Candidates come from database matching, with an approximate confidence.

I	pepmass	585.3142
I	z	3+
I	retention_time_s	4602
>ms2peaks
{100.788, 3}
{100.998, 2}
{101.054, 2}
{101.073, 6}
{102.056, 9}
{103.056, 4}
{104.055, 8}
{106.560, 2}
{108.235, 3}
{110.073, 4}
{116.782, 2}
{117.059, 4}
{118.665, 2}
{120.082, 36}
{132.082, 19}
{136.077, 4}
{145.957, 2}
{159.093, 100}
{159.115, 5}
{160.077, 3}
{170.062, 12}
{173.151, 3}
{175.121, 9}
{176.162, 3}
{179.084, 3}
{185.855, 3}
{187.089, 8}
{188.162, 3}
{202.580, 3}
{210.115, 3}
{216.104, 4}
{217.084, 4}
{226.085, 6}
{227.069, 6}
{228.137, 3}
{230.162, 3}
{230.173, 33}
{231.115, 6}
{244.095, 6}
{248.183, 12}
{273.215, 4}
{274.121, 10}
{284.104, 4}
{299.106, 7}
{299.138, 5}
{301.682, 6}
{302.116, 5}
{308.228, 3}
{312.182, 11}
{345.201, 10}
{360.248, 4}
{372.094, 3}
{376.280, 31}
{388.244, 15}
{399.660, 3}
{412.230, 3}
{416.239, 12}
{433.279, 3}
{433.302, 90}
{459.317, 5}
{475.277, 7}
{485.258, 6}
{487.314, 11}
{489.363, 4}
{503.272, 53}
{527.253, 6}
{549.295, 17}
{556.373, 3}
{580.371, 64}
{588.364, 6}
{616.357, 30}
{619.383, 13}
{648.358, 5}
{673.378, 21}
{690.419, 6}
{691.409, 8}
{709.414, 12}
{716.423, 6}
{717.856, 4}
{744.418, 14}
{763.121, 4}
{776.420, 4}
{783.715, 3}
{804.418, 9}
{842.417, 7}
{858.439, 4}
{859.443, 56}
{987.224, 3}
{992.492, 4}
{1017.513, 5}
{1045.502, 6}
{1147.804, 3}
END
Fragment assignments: 159.093 imm. W; 433.302 y2; 580.371 y3; 859.443 b6; 503.272 b3; 120.082 imm. F; 230.173 intact tag; 376.280 y1; 616.357 b4; 388.244 a2; 744.418 b5; 709.414 y4; 416.239 b2; 345.201 b1; 274.121 int DW-CO; 102.056 imm. E; 691.409 y4-H2O; 475.277 a3; 842.417 b6-NH3; 588.364 a4; 244.095 int QD; 716.423 a5; 101.073 imm. Q; 485.258 b3-H2O; 302.116 int DW
What it could be:
- [TMT6plex]-DASLQDWEFGK[TMT6plex], probability 99%
Modified residues: a TMT 6/10/11-plex tag on the N-terminus and a TMT 6/10/11-plex tag on K11; Chemical formula: C74[13C]8H122N16[15N]2O24; Error: +6.8 ppm; Intensity explained: 64%; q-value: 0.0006; From protein: 182 kDa tankyrase-1-binding protein (Tnks1bp1, P58871); Position in protein: 874-884

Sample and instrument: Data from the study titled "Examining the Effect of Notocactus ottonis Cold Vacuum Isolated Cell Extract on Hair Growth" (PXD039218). Conditions of this sample: organism: Mus musculus; material: skin; treatment: vehicle (propylene glycol, ethanol, water); time: 1 week; fraction: 4. The digest was prepared with trypsin. Tandem mass spectra were obtained on Q Exactive by means of HCD fragmentation.